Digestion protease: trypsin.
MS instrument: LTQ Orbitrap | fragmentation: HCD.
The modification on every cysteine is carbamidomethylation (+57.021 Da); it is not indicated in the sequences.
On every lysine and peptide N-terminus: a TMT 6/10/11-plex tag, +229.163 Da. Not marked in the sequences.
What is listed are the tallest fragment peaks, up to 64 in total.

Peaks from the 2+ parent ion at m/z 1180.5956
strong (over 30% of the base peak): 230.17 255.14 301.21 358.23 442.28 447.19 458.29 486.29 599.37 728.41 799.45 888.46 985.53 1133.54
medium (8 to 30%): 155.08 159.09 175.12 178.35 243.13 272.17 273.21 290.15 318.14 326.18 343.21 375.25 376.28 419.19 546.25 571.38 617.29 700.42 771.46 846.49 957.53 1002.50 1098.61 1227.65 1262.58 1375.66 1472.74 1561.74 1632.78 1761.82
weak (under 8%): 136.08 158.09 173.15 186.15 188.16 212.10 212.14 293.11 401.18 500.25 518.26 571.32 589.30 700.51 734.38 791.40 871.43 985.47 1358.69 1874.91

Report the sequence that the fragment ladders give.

The precursor appears at m/z 1180.5956 with charge 2+; its neutral mass is 2359.177 Da.

y series from the C-terminal end, starting value H2O + H+ (19.018):
y1 175.12: +156.10 = R
y2 272.17: +97.05 = P
y3 343.21: +71.04 = A
y4 442.28: +99.07 = V
y5 571.32: +129.04 = E
y6 734.38: +163.06 = Y
y7 791.40: +57.02 = G
y8 888.46: +97.06 = P
y9 1002.50: +114.04 = N
y10 1133.54: +131.04 = M
y11 1262.58: +129.04 = E
y12 1375.66: +113.08 = L/I
y13 1561.74: +186.08 = W
y14 1632.78: +71.04 = A
y15 1761.82: +129.04 = E
y16 1874.91: +113.09 = L/I
Whole peptide (MH+) minus the last y ion: 485.27 = maybe Q + Q, after taking off the terminal +229.16

b ions: N-terminus first, starting mass one proton (1.007):
b1 301.21: +300.20 = A with the terminal +229.16
b2 358.23: +57.02 = G
b3 486.29: +128.06 = Q
b4 599.37: +113.08 = L/I
b5 728.41: +129.04 = E
b6 799.45: +71.04 = A
b7 985.53: +186.08 = W
b8 1098.61: +113.08 = L/I
b9 1227.65: +129.04 = E
b10 1358.69: +131.04 = M
b11 1472.74: +114.05 = N

AGQLEAWLEMNPGYEVAPR is the matched peptide, and its calculated mass is 2359.183 Da. The mass differences alone cannot distinguish L from I.

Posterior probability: 0.99
Fragment matches: 136.08 imm(Y); 155.08 internal PG; 158.09 y1-NH3; 159.09 imm(W); 175.12 y1; 212.10 internal NP; 230.17 whole tag; 243.13 internal LE; 255.14 y2-NH3; 272.17 y2; 273.21 a1; 293.11 internal YE; 301.21 b1; 318.14 internal PGY; 326.18 y3-NH3; 343.21 y3; 358.23 b2; 442.28 y4; 447.19 internal PGYE; 458.29 a3; 486.29 b3; 500.25 internal LEAW; 546.25 internal PGYEV; 571.32 y5; 571.38 a4; 599.37 b4; 617.29 internal PGYEVA; 700.42 a5; 728.41 b5; 734.38 y6; 771.46 a6; 791.40 y7; 799.45 b6; 871.43 y8-NH3; 888.46 y8; 957.53 a7; 985.47 y9-NH3; 985.53 b7; 1002.50 y9; 1098.61 b8; 1133.54 y10; 1227.65 b9; 1262.58 y11; 1358.69 b10; 1375.66 y12; 1472.74 b11; 1561.74 y13; 1632.78 y14; 1761.82 y15; 1874.91 y16